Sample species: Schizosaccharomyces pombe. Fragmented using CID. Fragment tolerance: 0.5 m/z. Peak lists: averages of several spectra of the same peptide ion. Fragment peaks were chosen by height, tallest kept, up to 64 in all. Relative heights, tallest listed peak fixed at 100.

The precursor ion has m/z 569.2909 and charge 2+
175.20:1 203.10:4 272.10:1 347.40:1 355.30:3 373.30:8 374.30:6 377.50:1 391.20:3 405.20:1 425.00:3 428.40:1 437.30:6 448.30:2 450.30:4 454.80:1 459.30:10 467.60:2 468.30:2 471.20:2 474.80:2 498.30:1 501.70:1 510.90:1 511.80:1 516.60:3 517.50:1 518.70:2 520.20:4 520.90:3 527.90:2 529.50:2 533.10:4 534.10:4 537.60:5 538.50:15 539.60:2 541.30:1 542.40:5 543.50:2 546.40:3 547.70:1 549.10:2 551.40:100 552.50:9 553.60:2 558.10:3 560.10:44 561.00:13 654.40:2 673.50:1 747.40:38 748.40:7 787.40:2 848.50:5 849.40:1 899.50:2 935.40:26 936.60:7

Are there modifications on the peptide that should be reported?
Negative.

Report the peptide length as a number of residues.
11 residues in total.

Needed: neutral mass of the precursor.
1136.567 Da, from (m/z − 1.00728) × 2.

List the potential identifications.
TTSTPTTTTAR (confident)

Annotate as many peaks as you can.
{"203.10": "b2", "373.30": "b4-H2O", "391.20": "b4", "425.00": "y8(2+)", "459.30": "y9-H2O(2+)", "560.10": "parent-H2O(2+)", "747.40": "y7", "748.40": "y7 M+1", "848.50": "y8", "849.40": "y8 M+1", "935.40": "y9", "936.60": "y9 M+1"}

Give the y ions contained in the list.
y7, y8 and y9.